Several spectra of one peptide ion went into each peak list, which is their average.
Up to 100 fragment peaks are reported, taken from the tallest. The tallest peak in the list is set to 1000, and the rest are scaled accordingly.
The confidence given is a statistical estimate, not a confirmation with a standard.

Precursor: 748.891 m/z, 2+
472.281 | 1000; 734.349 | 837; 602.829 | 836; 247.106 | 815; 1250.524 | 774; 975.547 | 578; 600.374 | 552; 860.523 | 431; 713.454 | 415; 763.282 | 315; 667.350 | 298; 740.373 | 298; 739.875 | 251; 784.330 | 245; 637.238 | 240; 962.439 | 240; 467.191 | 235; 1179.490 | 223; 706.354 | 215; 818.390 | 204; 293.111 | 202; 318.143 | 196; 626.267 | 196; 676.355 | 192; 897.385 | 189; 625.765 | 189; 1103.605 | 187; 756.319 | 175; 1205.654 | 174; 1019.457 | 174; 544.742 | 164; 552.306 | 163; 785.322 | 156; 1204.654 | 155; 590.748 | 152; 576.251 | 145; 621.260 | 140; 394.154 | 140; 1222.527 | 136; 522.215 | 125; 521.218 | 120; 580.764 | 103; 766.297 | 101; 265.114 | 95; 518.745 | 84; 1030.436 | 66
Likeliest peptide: YETQDFLKPSLR, 0.99
Elemental formula: C68H105N17O21
Monoisotopic mass: 1495.7671 Da
Share of listed intensity explained: 50%
Backbone bonds with an ion: 8 of 11
Residues the ladder does not order: P9-R12
Peak labels: a2+ (265.114), b2+ (293.111), b3+ (394.154), y4+ (472.281), b4+ (522.215), y9++ (552.306), y5+ (600.374), y10++ (602.829), b5+ (637.238), y11++ (667.350), y6+ (713.454), precursor-H2O++ (739.875), precursor-NH3++ (740.373), b6-H2O+ (766.297), y7+ (860.523), b7+ (897.385), y8+ (975.547), y9+ (1103.605), y10+ (1204.654), y10+ 13C (1205.654)

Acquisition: Organism(s): Zea mays. The peptide ions were fragmented by CID.